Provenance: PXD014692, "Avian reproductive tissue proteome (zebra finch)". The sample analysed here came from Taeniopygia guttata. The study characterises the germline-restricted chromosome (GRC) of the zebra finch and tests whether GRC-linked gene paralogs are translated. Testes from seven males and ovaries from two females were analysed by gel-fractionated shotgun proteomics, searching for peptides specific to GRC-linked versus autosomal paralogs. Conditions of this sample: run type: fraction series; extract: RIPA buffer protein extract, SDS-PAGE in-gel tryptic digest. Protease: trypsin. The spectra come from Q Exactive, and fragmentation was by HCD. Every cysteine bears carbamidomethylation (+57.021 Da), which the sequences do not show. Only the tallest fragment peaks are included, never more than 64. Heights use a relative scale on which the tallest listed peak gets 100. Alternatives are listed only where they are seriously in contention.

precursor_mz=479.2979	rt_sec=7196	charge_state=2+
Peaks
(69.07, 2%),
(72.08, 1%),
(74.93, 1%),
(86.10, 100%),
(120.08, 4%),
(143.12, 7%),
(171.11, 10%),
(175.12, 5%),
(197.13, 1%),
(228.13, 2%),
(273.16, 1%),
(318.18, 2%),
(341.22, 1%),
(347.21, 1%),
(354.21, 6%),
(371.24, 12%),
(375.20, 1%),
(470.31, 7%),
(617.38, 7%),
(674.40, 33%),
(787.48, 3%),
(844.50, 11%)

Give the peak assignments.
175.12	y1 +R
371.24	y3 +PV
470.31	y4 +V
617.38	y5 +F
674.40	y6 +G
787.48	y7 +I
844.50	y8 +G
171.11	b2 +LG
341.22	b4 +IG
354.21	y3-NH3
143.12	a2
197.13	int VP
228.13	int GIG
318.18	int IGF
375.20	int GIGF
72.08	imm(V)
86.10	imm(L/I)
120.08	imm(F)

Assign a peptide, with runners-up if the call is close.
LGIGFVPVR
Probability correct: 99%

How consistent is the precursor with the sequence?
+0.5 ppm, based on a calculated m/z of 479.2976.

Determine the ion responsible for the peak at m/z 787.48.
The ion observed at m/z 787.48 is y7. It represents the last 7 residues (IGFVPVR), charge 1+.

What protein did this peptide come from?
Adenine phosphoribosyltransferase (B5FX92), residues 78 to 86; number of other genes with the same peptide: 1.

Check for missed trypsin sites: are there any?
There are none.